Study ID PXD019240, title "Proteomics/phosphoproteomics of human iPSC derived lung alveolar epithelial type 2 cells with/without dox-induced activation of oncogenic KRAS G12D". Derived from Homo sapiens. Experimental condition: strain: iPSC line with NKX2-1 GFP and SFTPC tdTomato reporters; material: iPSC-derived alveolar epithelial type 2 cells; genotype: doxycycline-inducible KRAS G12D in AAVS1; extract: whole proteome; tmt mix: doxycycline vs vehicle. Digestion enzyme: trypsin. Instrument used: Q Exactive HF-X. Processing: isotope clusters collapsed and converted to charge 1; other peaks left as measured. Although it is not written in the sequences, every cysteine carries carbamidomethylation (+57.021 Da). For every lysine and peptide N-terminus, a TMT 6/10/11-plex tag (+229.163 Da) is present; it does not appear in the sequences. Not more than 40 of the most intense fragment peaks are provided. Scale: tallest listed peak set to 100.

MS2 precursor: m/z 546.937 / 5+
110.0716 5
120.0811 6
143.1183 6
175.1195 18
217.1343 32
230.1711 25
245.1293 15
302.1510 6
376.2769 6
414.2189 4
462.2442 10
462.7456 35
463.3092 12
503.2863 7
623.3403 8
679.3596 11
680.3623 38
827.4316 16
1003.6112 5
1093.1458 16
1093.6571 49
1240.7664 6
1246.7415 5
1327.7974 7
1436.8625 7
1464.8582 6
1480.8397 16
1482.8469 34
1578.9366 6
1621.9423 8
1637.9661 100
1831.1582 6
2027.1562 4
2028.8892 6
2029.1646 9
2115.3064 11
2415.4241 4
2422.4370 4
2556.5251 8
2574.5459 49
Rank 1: LCIGNITNKKGGASKPR, 90%
PTMs: only the fixed ones; Neutral mass: 2729.649 Da
Peak labels:
mz,ion
175.12,y1
230.17,whole tag
503.29,b2
1831.16,y11
2115.31,y14